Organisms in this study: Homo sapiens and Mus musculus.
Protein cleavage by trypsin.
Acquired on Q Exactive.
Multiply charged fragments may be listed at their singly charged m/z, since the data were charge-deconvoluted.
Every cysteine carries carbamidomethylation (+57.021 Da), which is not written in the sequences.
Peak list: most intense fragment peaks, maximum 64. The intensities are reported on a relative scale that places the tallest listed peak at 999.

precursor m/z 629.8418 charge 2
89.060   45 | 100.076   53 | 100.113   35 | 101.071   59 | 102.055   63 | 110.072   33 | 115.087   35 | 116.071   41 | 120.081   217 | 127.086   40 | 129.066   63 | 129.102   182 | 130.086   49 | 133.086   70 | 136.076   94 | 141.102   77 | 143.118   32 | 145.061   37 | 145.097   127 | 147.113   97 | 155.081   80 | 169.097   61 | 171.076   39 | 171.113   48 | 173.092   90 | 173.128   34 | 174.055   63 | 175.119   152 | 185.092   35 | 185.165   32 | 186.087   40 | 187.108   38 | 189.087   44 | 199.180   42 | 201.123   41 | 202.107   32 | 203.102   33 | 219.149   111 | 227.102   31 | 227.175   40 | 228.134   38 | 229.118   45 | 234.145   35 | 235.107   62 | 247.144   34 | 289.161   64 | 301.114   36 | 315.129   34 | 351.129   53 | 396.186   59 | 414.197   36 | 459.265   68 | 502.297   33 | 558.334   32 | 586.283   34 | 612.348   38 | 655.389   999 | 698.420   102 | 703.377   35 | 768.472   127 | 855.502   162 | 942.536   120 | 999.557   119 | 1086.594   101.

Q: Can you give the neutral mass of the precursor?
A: Taking the proton mass 1.00728 off the m/z and then multiplying by 2 gives 1257.669 Da.

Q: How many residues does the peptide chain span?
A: The peptide has 13 residues.

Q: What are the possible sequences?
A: ATSGSSLPVGINR
Estimated confidence: high
Not ruled out: none found

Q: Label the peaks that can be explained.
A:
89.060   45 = n/a | 100.076   53 = n/a | 100.113   35 = n/a | 101.071   59 = n/a | 102.055   63 = n/a | 110.072   33 = n/a | 115.087   35 = n/a | 116.071   41 = n/a | 120.081   217 = n/a | 127.086   40 = n/a | 129.066   63 = n/a | 129.102   182 = n/a | 130.086   49 = n/a | 133.086   70 = n/a | 136.076   94 = n/a | 141.102   77 = n/a | 143.118   32 = internal GI-28 | 145.061   37 = internal SG | 145.097   127 = a2 | 147.113   97 = n/a | 155.081   80 = b2-18 | 169.097   61 = n/a | 171.076   39 = internal TS-18 | 171.113   48 = internal GI | 173.092   90 = b2 | 173.128   34 = internal SL-28 | 174.055   63 = n/a | 175.119   152 = y1 | 185.092   35 = n/a | 185.165   32 = n/a | 186.087   40 = n/a | 187.108   38 = n/a | 189.087   44 = internal TS | 199.180   42 = n/a | 201.123   41 = internal SL | 202.107   32 = n/a | 203.102   33 = n/a | 219.149   111 = n/a | 227.102   31 = n/a | 227.175   40 = n/a | 228.134   38 = internal IN | 229.118   45 = n/a | 234.145   35 = n/a | 235.107   62 = n/a | 247.144   34 = n/a | 289.161   64 = y2 | 301.114   36 = n/a | 315.129   34 = n/a | 351.129   53 = n/a | 396.186   59 = n/a | 414.197   36 = n/a | 459.265   68 = y4 | 502.297   33 = n/a | 558.334   32 = y5 | 586.283   34 = b7-18 | 612.348   38 = n/a | 655.389   999 = y6 | 698.420   102 = n/a | 703.377   35 = n/a | 768.472   127 = y7 | 855.502   162 = y8 | 942.536   120 = y9 | 999.557   119 = y10 | 1086.594   101 = y11.

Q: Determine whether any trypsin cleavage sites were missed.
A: None.